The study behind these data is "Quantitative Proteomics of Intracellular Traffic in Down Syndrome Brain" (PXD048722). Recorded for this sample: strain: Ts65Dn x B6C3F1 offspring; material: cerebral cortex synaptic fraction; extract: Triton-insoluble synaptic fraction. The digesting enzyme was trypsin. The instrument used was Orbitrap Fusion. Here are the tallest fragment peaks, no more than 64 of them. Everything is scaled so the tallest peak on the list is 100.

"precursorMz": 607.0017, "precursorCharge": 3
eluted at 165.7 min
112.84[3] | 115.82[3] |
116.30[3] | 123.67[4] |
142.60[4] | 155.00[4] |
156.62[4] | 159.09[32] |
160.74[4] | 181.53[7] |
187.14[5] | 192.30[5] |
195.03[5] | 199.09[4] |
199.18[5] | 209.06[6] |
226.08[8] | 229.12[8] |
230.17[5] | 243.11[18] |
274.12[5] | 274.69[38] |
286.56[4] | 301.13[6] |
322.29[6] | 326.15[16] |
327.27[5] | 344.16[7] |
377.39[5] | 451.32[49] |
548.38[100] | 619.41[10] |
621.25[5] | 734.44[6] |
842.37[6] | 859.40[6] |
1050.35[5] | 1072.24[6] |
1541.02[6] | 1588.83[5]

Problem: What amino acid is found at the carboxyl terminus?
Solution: K (lysine).

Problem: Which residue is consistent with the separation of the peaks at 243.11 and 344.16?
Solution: A difference of 101.05 is observed; it matches threonine (T), residue mass 101.05.

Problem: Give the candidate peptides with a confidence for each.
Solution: NQTLTDWLLDAPK(tmtpro)
Chance of being right: 99%

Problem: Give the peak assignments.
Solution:
* 451.32 = y1
* 548.38 = y2
* 274.69 = y2^2
* 619.41 = y3
* 734.44 = y4
* 243.11 = b2
* 344.16 = b3
* 859.40 = b7
* 226.08 = b2-NH3
* 326.15 = b3-H2O
* 842.37 = b7-NH3
* 229.12 = LD internal
* 159.09 = imm W

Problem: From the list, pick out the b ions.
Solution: b2, b3 and b7.

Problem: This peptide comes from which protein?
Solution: Synaptojanin-1 (Synj1, Q8CHC4), residues 555 to 567.

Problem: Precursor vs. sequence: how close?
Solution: Theory gives m/z 607.0022; the error is then -0.8 ppm.

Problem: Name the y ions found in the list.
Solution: y1, y2, y3 and y4.